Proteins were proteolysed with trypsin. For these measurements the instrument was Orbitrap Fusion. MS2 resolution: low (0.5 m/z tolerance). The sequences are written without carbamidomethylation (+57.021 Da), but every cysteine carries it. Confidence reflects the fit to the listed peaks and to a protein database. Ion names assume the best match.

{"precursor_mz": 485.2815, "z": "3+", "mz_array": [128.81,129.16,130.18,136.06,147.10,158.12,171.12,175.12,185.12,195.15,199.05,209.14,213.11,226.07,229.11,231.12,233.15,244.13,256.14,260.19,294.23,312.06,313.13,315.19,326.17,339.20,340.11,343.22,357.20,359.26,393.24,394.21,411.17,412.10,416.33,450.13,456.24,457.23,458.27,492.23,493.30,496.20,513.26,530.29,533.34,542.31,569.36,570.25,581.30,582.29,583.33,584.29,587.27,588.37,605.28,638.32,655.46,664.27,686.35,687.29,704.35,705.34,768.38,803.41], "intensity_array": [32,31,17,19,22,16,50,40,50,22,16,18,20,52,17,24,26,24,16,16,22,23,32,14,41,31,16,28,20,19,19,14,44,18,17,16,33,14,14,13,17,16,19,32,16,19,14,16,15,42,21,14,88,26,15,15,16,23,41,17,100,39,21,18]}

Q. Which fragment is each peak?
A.
175.12 y1
359.26 y3
411.17 b4
416.33 y4
530.29 y5
542.31 b5
570.25 y6-NH3
587.27 y6
588.37 y6 isotope
638.32 b6-NH3
686.35 y7
687.29 y7 isotope
768.38 b7

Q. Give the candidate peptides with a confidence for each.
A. AKNPMILVGNGALR 99%

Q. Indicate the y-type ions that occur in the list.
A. y1, y3, y4, y5, y6 and y7.